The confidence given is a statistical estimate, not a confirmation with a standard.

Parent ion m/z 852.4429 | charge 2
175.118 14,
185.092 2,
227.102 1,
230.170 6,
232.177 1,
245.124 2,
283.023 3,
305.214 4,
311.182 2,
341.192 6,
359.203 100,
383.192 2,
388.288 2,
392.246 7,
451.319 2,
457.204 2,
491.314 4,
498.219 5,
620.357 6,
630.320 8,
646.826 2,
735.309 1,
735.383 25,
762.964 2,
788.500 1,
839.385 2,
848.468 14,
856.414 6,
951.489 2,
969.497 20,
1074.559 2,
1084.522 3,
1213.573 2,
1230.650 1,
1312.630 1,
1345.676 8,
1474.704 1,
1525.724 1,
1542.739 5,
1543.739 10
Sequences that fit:
1. [+304.2071]-SVEDLPEGVDPSR 0.99
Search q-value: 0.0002; Organism: Mus musculus; Precursor neutral mass: 1702.871 Da; Residues the ladder does not order: P6-E7, G8-V9, P11-S12
Peak identities: {"175.12": "y1", "359.20": "y3", "630.32": "y6", "856.41": "y8", "969.50": "y9", "1084.52": "y10", "1213.57": "y11", "1312.63": "y12", "392.25": "b1", "491.31": "b2", "620.36": "b3", "735.38": "b4", "848.47": "b5", "1074.56": "b7", "1230.65": "b9", "1345.68": "b10", "245.12": "y2-NH3", "341.19": "y3-H2O", "457.20": "y4-NH3", "839.39": "y8-NH3", "951.49": "y9-H2O", "185.09": "int. PS", "227.10": "int. PE", "383.19": "int. PEGV", "498.22": "int. PEGVD", "305.21": "tag ion"}

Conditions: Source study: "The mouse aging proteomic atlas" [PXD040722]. The analysed material came from Mus musculus. The sample: strain: C57BL/6J; genotype: wild type; mixed in run: ages 6, 15, 24 and 30 months. Peptides were produced with trypsin as the protease. Note that the instrument was Orbitrap Fusion Lumos.